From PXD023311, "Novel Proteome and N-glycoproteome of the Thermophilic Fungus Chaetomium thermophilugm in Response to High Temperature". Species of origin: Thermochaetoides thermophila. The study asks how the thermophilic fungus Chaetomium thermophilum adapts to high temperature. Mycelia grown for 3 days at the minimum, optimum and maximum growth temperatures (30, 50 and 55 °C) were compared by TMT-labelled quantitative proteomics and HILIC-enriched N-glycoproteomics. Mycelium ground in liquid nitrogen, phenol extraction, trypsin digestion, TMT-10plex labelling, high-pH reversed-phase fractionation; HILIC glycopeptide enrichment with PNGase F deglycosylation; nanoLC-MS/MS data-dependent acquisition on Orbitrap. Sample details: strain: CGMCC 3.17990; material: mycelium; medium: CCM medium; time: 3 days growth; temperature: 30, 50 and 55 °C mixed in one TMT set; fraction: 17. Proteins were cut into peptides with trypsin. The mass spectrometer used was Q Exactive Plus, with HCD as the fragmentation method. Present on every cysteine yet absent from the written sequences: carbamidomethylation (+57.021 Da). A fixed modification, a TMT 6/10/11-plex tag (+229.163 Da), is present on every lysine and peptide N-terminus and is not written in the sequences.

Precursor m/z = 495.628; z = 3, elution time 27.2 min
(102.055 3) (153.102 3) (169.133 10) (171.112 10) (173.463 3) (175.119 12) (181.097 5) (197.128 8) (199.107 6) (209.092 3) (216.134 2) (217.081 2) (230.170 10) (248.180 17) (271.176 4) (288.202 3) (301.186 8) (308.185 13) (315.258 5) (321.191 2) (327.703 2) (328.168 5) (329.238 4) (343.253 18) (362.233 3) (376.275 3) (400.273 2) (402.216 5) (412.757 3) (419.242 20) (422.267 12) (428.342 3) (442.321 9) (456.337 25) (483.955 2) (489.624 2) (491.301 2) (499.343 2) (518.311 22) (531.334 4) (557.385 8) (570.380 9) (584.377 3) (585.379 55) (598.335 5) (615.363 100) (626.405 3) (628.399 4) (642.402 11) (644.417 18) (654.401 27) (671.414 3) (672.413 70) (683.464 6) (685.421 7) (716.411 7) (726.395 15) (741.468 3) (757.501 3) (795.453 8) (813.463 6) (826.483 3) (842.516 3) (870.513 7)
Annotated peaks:
615.363 y5
672.413 b4
585.379 b3
654.401 b4-H2O
456.337 b2
518.311 y4
419.242 y3
343.253 b1
644.417 a4
308.185 y5++
175.119 y1
171.112 internal-PT-CO
230.170 intact tag
169.133 internal-PV-CO
197.128 internal-PV
795.453 y7-H2O
557.385 a3
716.411 y6
870.513 b6
199.107 internal-PT
813.463 y7
315.258 a1
598.335 y5-NH3
402.216 y3-NH3
328.168 internal-PVM
181.097 internal-PT-H2O
271.176 y2-NH3
842.516 a6
288.202 y2
102.055 Imm-E
428.342 a2
217.081 internal-ES
489.624 prec-H2O+++
Rank 1: LLESPTPVMLR - 99%
PTMs: only the fixed ones
Matched intensity: 76%
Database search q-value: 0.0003
Measured neutral mass: 1483.862 Da
Order not shown by the fragments: none